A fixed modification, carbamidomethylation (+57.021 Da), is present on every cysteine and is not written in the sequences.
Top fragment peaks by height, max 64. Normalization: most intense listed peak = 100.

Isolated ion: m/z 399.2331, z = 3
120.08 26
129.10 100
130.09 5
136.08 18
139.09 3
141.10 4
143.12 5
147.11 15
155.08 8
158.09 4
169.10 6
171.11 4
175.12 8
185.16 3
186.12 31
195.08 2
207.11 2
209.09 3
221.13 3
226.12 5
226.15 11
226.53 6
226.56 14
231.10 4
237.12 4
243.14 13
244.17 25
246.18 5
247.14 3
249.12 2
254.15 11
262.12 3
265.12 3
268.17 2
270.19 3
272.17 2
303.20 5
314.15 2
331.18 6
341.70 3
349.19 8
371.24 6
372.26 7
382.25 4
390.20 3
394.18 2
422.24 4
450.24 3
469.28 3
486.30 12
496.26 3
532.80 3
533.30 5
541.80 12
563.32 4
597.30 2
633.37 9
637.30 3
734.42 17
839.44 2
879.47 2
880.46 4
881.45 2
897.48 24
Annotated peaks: imm F (120.08), y1-H2O (129.10), y1-NH3 (130.09), imm Y (136.08), b3-H2O++ (141.10), a2 (143.12), y1 (147.11), b2 (171.11), y2-H2O (226.15), y2 (244.17), int GKY (349.19), y3 (372.26), int GKYT (450.24), y4-NH3 (469.28), y4 (486.30), y9-H2O++ (532.80), y9-NH3++ (533.30), y9++ (541.80), b5 (563.32), y5 (633.37), y6 (734.42), y7-H2O (879.47), y7-NH3 (880.46), y7 (897.48)
Suggested sequence: LGKYTFNKPK (prob. 0.99)
Modifications: none | Chemical formula: C57H90N14O14 | Theoretical neutral mass: 1194.6761 Da | Precursor error: +1.1 ppm | Cleavages seen: 9 of 9 | Species: Fervidobacterium pennivorans | Neutral mass: 1194.677 Da | Order not shown by the fragments: none

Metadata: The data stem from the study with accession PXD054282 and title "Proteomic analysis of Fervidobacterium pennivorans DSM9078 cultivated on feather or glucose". Material from Fervidobacterium pennivorans DSM 9078 was analysed. Experimental condition: strain: DSM 9078; genome: CP003260. The enzyme used for digestion was trypsin. For these measurements the instrument was Orbitrap Exploris 480.